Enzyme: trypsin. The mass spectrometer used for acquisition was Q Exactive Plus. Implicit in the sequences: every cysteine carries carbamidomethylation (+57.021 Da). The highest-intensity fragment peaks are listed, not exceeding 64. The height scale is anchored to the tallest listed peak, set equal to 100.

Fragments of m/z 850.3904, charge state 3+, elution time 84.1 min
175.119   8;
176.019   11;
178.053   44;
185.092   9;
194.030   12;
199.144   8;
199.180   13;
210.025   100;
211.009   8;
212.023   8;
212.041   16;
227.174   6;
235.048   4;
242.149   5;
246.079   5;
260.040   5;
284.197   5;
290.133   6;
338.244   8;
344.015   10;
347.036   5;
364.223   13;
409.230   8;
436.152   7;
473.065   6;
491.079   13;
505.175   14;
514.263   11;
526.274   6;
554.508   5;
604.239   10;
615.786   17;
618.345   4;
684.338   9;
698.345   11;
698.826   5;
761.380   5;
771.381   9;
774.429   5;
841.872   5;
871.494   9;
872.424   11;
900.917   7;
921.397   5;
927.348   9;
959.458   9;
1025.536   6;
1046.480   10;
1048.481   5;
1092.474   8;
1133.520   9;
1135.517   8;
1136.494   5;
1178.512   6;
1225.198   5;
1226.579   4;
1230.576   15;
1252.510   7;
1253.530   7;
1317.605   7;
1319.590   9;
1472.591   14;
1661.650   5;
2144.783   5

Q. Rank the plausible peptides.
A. (+42.01)-MDFSVKPSGGSPSPSSSTSSSTPHR 99%

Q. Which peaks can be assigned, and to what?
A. 615.79 is y12(2+), 1230.58 is y12, 505.18 is b4-H2O, 872.42 is y8, 604.24 is b5-H2O, 1046.48 is y10, 959.46 is y9, 1319.59 is b13, 771.38 is y7, 1133.52 is y11, 684.34 is y6, 1135.52 is b11, 409.23 is y3, 175.12 is y1, 436.15 is b3, 1317.61 is y13, 1048.48 is b10, 698.83 is y14-H2O(2+)

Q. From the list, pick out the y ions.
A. y1, y3, y6, y7, y8, y9, y10, y11, y12 and y13.

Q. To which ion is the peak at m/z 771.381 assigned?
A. The peak at m/z 771.381 belongs to y7, i.e. the last 7 residues (SSSTPHR), charge 1+.

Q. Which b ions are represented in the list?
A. b3, b10, b11 and b13.

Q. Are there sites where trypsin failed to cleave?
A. No missed cleavages.